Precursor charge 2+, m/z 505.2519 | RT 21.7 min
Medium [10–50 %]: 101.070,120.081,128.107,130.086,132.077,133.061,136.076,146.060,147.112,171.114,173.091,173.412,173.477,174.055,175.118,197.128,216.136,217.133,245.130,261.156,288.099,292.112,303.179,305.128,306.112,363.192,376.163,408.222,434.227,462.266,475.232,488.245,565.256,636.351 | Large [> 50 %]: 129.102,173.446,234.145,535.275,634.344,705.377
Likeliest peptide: NW(kyn)AVTAESK (90%)
Elemental formula: C43H68N12O16; Calculated monoisotopic mass: 1008.4876 Da; Error: +1.6 ppm; Backbone bonds with an ion: 7 of 8; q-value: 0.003; From protein: Major outer membrane protein (HMPREF0397_1003, D5RCR8); Position in protein: 342-350; Organism: Fusobacterium nucleatum; Observed mass: 1008.489 Da
Marked peaks: y1-H2O (129.10), y1-NH3 (130.09), y1 (147.11), y2-H2O (216.14), y2 (234.15), b2-NH3 (288.10), b2 (305.13), y3 (363.19), b3 (376.16), y4 (434.23), b4 (475.23), y5 (535.28), y6 (634.34), y7 (705.38)

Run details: The material is from Fusobacterium nucleatum subsp. nucleatum ATCC 23726. Protein cleavage by trypsin. MS instrument: Orbitrap Fusion | fragmentation: HCD.